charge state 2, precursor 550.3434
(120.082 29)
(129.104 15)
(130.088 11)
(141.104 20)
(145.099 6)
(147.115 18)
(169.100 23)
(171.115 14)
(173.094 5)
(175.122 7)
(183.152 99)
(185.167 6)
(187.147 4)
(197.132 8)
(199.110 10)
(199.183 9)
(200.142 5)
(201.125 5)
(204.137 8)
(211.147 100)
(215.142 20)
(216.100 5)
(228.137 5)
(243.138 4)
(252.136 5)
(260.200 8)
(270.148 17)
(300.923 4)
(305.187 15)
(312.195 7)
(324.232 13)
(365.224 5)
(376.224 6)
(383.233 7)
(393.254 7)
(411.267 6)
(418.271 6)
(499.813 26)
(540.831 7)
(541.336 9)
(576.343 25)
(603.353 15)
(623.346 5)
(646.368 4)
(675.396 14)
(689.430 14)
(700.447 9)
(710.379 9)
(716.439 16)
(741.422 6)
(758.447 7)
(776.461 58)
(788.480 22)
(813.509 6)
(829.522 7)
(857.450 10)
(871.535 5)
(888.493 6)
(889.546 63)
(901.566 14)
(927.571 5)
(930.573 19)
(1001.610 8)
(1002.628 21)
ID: TPLLNMAVLK
Assignment confidence: 0.90
Modifications: none
Calculated monoisotopic mass: 1098.6471 Da
Observed mass: 1098.672 Da
Order not fixed by the main ion series: N5-V8
Ion assignments: 129.104 -> y1-H2O, 130.088 -> y1-NH3, 147.115 -> y1, 171.115 -> a2, 199.110 -> b2, 260.200 -> y2, 312.195 -> b3, 499.813 -> y9^2, 541.336 -> precursor-H2O^2, 675.396 -> y6, 788.480 -> y7, 901.566 -> y8
Probable co-eluting peptide: PLISLGTLTGK (2+), giving 204.137 -> y2, 211.147 -> b2, 305.187 -> y3, 324.232 -> b3, 411.267 -> b4, 418.271 -> y4, 576.343 -> y6, 689.430 -> y7, 776.461 -> y8, 889.546 -> y9, 1002.628 -> y10

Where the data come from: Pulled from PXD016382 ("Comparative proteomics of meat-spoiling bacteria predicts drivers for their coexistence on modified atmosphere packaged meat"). Conditions of this sample: material: bacterial cells; medium: meat simulation medium; time: exponential growth phase. Digest: trypsin. Acquired on Q Exactive HF-X with HCD.